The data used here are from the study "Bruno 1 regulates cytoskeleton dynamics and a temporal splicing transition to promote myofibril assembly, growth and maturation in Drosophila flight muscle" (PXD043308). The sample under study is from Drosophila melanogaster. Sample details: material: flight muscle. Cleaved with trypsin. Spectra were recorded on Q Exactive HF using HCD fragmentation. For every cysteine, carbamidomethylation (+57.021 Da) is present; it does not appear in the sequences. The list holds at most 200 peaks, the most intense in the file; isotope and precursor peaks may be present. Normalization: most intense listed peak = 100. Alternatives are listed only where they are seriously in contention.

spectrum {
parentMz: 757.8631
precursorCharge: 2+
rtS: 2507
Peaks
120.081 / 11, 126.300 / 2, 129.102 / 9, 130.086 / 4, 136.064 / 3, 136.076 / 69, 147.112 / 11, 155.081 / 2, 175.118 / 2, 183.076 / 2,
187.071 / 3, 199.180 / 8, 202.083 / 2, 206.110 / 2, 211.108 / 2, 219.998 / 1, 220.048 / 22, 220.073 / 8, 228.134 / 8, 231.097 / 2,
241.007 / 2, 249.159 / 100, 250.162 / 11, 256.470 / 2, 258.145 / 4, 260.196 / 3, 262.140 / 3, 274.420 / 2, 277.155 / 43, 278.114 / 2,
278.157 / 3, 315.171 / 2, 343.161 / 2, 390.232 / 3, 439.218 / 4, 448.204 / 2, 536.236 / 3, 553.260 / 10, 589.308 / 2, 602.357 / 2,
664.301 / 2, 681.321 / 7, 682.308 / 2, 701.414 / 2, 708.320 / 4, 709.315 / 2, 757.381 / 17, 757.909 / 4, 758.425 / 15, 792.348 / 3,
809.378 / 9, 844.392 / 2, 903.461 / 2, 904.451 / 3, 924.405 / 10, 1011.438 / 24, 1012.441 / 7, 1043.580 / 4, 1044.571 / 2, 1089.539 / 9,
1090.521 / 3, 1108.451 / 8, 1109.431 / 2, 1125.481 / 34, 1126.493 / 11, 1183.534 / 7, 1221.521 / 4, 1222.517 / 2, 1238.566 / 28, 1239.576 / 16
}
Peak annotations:
147.112: y1+ +K
439.218: y3+ +YE
553.260: y4+ +N
681.321: y5+ +Q
809.378: y6+ +Q
924.405: y7+ +D
1011.438: y8+ +S
1125.481: y9+ +N
1238.566: y10+ +L
277.155: b2+ +YI
129.102: y1-H2O+
130.086: y1-NH3+
258.145: y2-H2O+
536.236: y4-NH3+
792.348: y6-NH3+
1108.451: y9-NH3+
249.159: a2+
202.083: int(NS)
228.134: int(LN)
278.114: int(NY)
136.076: immonium Y
250.162: a2+ 13C
278.157: b2+ 13C
1012.441: y8+ 13C
1126.493: y9+ 13C
1239.576: y10+ 13C
Suggested sequence: YILNSDQQNYEK 99%
Formula: C66H99N17O24
Calculated monoisotopic mass: 1513.7049 Da
Error: +4.5 ppm
Explained intensity: 71%
Bond coverage: 9 of 11
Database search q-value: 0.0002